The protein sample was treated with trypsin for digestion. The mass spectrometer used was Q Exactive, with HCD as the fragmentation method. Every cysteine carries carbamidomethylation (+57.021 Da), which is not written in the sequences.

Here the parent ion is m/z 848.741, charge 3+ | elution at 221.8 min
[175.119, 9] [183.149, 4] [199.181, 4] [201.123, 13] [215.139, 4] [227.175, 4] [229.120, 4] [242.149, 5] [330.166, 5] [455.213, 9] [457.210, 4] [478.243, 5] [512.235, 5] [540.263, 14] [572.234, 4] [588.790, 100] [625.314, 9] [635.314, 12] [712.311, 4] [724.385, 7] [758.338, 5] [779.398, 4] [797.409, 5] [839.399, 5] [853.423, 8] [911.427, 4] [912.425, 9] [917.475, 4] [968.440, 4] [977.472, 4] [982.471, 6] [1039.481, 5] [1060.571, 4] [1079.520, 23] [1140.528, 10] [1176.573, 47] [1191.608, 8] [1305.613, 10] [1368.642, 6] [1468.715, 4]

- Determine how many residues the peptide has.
  Its length is 23 residues.

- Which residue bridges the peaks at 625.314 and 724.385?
  Observed 99.071, residue mass 99.068, matched to valine (V).

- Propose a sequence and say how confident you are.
  SIEAGPLEDPMVEPPEEVFAMTR (confidence 99%)

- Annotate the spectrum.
  175.119 is y1, 478.243 is y4, 625.314 is y5, 724.385 is y6, 853.423 is y7, 982.471 is y8, 1079.520 is y9, 540.263 is y9(2+), 1176.573 is y10, 588.790 is y10(2+), 1305.613 is y11, 201.123 is b2, 330.166 is b3, 797.409 is b8, 912.425 is b9, 1140.528 is b11, 1368.642 is b13, 779.398 is b8-H2O, 229.120 is internal-VE, 455.213 is internal-PLED, 457.210 is internal-PMVE